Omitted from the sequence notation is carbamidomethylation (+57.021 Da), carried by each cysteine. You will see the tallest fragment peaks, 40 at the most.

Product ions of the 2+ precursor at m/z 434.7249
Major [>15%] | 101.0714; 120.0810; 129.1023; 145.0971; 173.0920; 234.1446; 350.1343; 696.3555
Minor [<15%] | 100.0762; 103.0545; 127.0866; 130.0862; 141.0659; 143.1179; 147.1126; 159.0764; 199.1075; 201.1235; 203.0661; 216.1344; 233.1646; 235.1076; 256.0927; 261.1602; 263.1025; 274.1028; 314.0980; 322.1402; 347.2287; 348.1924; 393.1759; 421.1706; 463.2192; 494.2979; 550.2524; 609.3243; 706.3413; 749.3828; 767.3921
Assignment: TASDFISK
Conf.: 99%
Elemental formula: C38H61N9O14 | Precursor error: +1.7 ppm | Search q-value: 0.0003 | Observed mass: 867.435 Da | Order not shown by the fragments: none
What each peak is: 147.1126 (y1 +K); 234.1446 (y2 +S); 347.2287 (y3 +I); 494.2979 (y4 +F); 609.3243 (y5 +D); 696.3555 (y6 +S); 767.3921 (y7 +A); 173.0920 (b2 +TA); 129.1023 (y1-18); 130.0862 (y1-17); 216.1344 (y2-18); 749.3828 (y7-18); 145.0971 (a2); 141.0659 (internal AS-18); 159.0764 (internal AS); 201.1235 (internal IS); 203.0661 (internal SD); 233.1646 (internal FI-28); 235.1076 (internal DF-28); 256.0927 (internal ASD-18); 261.1602 (internal FI); 263.1025 (internal DF); 274.1028 (internal ASD); 348.1924 (internal FIS); 350.1343 (internal SDF); 421.1706 (internal ASDF); 463.2192 (internal SDFI); 120.0810 (Imm-F)

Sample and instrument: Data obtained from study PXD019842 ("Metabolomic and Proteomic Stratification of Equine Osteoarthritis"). Origin (species): Equus caballus. Sample details: material: synovial fluid; extract: ProteoMiner depleted. The sample was digested using trypsin. Which instrument? Q Exactive.